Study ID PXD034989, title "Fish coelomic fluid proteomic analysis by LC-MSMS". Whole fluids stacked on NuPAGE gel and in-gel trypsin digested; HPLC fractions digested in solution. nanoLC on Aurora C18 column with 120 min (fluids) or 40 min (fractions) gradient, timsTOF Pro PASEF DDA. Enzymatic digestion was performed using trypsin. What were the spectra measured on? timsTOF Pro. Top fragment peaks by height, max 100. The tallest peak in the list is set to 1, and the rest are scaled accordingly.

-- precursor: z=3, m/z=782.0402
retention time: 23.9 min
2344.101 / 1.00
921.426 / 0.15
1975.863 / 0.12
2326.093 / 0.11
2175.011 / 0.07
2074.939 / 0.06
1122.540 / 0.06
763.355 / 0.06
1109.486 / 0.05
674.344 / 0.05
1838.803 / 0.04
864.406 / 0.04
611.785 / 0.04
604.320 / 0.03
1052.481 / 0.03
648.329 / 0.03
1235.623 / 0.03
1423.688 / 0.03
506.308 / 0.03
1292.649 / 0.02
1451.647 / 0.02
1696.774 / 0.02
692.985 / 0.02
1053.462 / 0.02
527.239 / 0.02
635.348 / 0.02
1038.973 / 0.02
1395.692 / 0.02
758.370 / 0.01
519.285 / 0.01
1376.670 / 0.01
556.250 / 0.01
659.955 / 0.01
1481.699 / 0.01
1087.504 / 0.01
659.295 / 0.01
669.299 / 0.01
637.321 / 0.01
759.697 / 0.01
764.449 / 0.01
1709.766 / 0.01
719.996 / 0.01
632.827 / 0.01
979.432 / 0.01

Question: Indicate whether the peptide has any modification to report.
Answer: No, none.

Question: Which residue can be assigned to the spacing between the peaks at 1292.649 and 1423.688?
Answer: The match is methionine (M): gap 131.039, residue mass 131.040.

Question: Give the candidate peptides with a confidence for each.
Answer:
- AVVVHEKEDDLGMGTDEESKR	99%

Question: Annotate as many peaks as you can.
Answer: 519.285: y4 | 648.329: y5 | 763.355: y6 | 864.406: y7 | 921.426: y8 | 1109.486: y10 | 611.785: y11++ | 669.299: y12++ | 1709.766: y15 | 1838.803: y16 | 1975.863: y17 | 2074.939: y18 | 1087.504: y19++ | 506.308: b5 | 635.348: b6 | 1122.540: b10 | 1235.623: b11 | 1292.649: b12 | 1423.688: b13 | 1696.774: b16 | 979.432: y17-H2O++ | 1395.692: a13 | 2344.101: precursor

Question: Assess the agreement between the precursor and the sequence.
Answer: The m/z should be 782.0410 in theory, so the error is -1.1 ppm.

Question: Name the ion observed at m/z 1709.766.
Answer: The peak at m/z 1709.766 belongs to y15, i.e. the last 15 residues (KEDDLGMGTDEESKR), charge 1+.